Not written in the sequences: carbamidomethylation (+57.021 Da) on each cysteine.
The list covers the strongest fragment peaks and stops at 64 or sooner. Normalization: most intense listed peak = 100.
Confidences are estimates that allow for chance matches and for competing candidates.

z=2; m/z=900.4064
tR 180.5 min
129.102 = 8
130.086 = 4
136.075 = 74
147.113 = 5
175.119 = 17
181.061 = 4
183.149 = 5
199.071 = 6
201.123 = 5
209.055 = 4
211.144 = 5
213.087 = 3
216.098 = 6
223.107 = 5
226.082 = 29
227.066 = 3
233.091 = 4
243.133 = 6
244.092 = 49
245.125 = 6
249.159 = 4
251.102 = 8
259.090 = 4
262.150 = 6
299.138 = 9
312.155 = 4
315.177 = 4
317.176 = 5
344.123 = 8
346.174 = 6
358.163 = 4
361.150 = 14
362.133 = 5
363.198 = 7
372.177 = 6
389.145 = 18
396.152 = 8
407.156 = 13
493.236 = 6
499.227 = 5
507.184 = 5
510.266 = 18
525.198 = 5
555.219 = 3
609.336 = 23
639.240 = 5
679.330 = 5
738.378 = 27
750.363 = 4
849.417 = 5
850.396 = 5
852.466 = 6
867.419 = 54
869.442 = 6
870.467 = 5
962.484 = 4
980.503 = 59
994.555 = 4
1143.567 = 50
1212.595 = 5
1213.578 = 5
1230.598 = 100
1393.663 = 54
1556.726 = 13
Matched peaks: 1230.598 = y10; 136.075 = imm Y; 980.503 = y8; 867.419 = y7; 1393.663 = y11; 1143.567 = y9; 244.092 = b2; 226.082 = b2-H2O; 738.378 = y6; 609.336 = y5; 510.266 = y4; 389.145 = b3-H2O; 175.119 = y1; 1556.726 = y12; 407.156 = b3; 251.102 = int(YS); 363.198 = y3; 216.098 = a2; 245.125 = y2-NH3; 346.174 = y3-NH3; 243.133 = int(IE); 372.177 = int(IEE); 493.236 = y4-NH3; 262.150 = y2; 849.417 = y7-H2O; 850.396 = y7-NH3; 1212.595 = y10-H2O; 639.240 = b5-H2O; 1213.578 = y10-NH3; 223.107 = int(YS-CO); 259.090 = int(EE); 358.163 = int(EEV); 233.091 = int(YS-H2O); 227.066 = b2-NH3
First choice: ENYYSYIEEVFTSR (confidence 99%)
Modified residues: none; Molecular formula: C82H114N18O28; Theoretical neutral mass: 1798.8050 Da; Mass error: -3.7 ppm; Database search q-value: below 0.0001

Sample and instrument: The sample comes from Schistosoma mansoni. The sample: material: male posterior third (back end); time: adult, 45 days after mouse infection; sex: male. Digestion of the proteins employed trypsin.